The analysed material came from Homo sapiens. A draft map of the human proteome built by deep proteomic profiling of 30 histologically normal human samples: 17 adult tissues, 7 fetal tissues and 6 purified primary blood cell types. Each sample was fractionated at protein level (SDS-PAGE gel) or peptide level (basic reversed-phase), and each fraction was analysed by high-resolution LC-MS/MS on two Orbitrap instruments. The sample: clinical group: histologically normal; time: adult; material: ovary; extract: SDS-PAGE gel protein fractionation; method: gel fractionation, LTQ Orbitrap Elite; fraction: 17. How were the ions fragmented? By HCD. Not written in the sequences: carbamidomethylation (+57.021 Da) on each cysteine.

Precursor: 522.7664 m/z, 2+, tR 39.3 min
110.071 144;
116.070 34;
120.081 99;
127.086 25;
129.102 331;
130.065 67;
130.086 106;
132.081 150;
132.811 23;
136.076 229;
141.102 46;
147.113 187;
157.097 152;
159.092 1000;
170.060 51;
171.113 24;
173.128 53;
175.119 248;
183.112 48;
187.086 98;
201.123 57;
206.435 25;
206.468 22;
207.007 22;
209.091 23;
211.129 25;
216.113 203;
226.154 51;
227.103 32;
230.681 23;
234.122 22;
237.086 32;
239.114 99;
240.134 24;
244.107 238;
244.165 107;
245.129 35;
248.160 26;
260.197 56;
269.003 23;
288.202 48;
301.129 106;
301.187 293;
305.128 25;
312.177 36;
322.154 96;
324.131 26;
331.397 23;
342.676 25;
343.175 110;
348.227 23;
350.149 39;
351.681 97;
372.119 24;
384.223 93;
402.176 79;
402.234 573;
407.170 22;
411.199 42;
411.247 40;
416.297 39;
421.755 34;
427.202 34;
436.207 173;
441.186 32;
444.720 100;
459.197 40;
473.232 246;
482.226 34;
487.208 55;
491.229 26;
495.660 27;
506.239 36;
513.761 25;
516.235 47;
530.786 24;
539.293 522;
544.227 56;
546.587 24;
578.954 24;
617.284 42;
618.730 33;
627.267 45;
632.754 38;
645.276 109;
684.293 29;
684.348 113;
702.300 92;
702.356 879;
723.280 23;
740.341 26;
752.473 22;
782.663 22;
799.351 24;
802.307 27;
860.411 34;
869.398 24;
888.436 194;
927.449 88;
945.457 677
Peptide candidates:
#1 VGWYHTGPK - 99%
Chemical formula: C50H69N13O12; Intensity explained: 74%; Protein match: 26S proteasome non-ATPase regulatory subunit 7 (PSMD7, P51665)
Fragment ions: 159.092 Imm-W, 702.356 y6, 945.457 y8, 402.234 y4, 539.293 y5, 129.102 a2, 301.187 y3, 473.232 y8²⁺, 244.107 int. GW, 136.076 Imm-Y, 216.113 int. GW-CO, 888.436 y7, 147.113 y1, 436.207 y7-NH3²⁺, 157.097 b2, 110.071 Imm-H, 684.348 y6-H2O, 343.175 b3, 244.165 y2, 301.129 int. YH, 130.086 y1-NH3, 444.720 y7²⁺, 239.114 int. HT, 351.681 y6²⁺, 322.154 b5²⁺, 384.223 y4-H2O, 927.449 y8-H2O, 402.176 int. YHT, 544.227 int. GWYH, 487.208 int. WYH, 226.154 y2-H2O, 459.197 int. YHTG, 350.149 int. WY, 506.239 b4, 342.676 y6-H2O²⁺, 513.761 prec-H2O²⁺, 407.170 int. GWY